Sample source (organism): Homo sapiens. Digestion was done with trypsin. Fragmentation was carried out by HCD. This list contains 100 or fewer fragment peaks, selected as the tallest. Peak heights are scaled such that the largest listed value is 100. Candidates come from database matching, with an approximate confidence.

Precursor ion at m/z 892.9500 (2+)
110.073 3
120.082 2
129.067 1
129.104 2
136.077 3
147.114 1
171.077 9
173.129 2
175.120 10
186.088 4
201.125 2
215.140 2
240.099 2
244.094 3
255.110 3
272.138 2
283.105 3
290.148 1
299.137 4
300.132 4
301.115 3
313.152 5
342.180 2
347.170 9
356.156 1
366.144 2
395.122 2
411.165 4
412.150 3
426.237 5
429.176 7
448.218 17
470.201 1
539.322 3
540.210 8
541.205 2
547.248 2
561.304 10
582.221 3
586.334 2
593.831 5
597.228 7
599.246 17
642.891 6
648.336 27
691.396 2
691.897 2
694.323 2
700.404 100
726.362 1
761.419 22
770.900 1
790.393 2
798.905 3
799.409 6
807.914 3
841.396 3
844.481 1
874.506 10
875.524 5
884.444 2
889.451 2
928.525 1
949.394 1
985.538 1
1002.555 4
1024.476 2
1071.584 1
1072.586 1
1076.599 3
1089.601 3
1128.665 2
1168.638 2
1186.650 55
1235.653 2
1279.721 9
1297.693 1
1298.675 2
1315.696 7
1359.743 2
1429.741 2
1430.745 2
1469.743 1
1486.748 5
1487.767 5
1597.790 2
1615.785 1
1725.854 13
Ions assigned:
  171.077 b1+
  173.129 internal LS-CO
  175.120 y1+
  186.088 internal QG
  201.125 internal LS
  215.140 internal LT
  244.094 internal NE
  272.138 y2-H2O+
  283.105 internal GNE-H2O
  290.148 y2+
  299.137 b2+
  300.132 internal QGN
  301.115 internal GNE
  313.152 internal PSQ
  347.170 y3+
  356.156 b3+
  426.237 internal PSQI
  429.176 internal QGNE
  448.218 y4+
  470.201 b4+
  539.322 internal PSQIL
  561.304 y5+
  582.221 b5-NH3+
  593.831 y11++
  599.246 b5+
  648.336 y6+
  761.419 y7+
  798.905 y15-H2O++
  799.409 y15-H2O++ M+1
  807.914 y15++
  874.506 y8+
  985.538 y9-NH3+
  1002.555 y9+
  1024.476 b9+
  1071.584 y10-H2O+
  1072.586 y10-H2O+ M+1
  1089.601 y10+
  1168.638 y11-H2O+
  1186.650 y11+
  1297.693 y12-H2O+
  1298.675 y12-NH3+
  1315.696 y12+
  1429.741 y13+
  1430.745 y13+ M+1
  1469.743 y14-NH3+
  1486.748 y14+
  1597.790 y15-NH3+
Call: (ac)-QQGNEPSQILSLTGDR - 0.99
Mods: acetylation on the N-terminus
Chemical formula: C73H121N23O29
Mass error: +8.6 ppm
Source protein: Nucleoporin Nup43 (NUP43, Q8NFH3)
Residues: 202-217
Species: Homo sapiens
Precursor neutral mass: 1783.885 Da